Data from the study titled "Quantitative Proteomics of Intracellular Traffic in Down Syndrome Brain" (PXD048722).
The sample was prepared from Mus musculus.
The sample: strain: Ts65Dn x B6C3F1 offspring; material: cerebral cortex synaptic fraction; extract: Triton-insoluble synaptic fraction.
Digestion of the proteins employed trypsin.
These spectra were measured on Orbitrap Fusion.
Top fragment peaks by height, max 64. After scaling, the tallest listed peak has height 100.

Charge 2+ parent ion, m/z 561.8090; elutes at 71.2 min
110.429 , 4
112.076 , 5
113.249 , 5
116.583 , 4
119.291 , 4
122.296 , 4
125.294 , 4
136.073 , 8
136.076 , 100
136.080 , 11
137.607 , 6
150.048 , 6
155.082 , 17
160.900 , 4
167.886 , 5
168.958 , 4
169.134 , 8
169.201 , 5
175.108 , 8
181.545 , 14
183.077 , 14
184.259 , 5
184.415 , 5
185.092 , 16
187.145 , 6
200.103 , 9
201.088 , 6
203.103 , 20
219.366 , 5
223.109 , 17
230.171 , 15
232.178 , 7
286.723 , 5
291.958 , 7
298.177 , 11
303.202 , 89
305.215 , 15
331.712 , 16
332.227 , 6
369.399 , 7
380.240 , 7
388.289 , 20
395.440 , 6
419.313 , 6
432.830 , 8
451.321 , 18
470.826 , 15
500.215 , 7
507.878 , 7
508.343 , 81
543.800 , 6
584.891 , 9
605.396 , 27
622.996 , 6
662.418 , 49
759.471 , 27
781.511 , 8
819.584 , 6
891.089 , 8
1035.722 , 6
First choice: [Acetyl]-ASYPGPGK[TMTpro]
Match probability: 0.99
Modifications: acetylation on the N-terminus and a TMTpro tag on K8; Formula: C45[13C]7H80N10[15N]2O15; Calculated monoisotopic mass: 1121.6042 Da; Cleavages seen: 6 of 7; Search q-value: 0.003; Residues the ladder does not order: A1-S2
Peak assignments:
immonium Y	136.076
y2	508.343
y4	662.418
y5	759.471
y3	605.396
y1	451.321
int. PG	155.082
y4++	331.712
cleaved tag	305.215
b2-H2O	183.077
b5-H2O	500.215
y5++	380.240
b2	201.088